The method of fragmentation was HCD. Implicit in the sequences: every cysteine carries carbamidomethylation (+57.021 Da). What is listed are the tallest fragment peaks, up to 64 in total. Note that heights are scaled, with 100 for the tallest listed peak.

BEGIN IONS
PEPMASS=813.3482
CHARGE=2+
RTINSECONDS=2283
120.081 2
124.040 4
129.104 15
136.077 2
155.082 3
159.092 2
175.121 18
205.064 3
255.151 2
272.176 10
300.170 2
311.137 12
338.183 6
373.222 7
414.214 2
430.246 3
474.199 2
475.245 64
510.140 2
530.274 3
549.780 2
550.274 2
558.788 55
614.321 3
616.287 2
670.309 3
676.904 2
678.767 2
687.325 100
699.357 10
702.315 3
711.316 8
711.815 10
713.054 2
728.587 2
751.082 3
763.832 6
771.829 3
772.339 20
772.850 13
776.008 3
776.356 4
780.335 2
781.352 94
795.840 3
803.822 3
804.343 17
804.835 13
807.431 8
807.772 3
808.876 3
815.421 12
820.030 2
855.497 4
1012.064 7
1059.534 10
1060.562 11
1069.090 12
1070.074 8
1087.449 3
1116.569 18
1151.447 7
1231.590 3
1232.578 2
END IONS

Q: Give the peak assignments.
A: 120.081 imm. F, 136.077 imm. Y, 155.082 int(GP), 175.121 y1, 338.183 y2, 373.222 int(PFK), 430.246 int(GPFK), 475.245 y3, 510.140 b4, 530.274 y8^2, 549.780 y9-H2O^2, 550.274 y9-NH3^2, 558.788 y9^2, 670.309 y5-NH3, 687.325 y5, 781.352 prec-CH4SO^2, 804.343 prec-H2O^2, 804.835 prec-NH3^2, 815.421 y6, 1059.534 y8, 1116.569 y9, 1151.447 b10, 1231.590 y10

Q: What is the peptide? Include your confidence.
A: M(ox)SCDGPFKPDHYR, 0.99

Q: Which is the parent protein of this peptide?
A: Adenosylhomocysteinase (AHCY, P23526), residues 419 to 431.

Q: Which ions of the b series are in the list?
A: b4 and b10.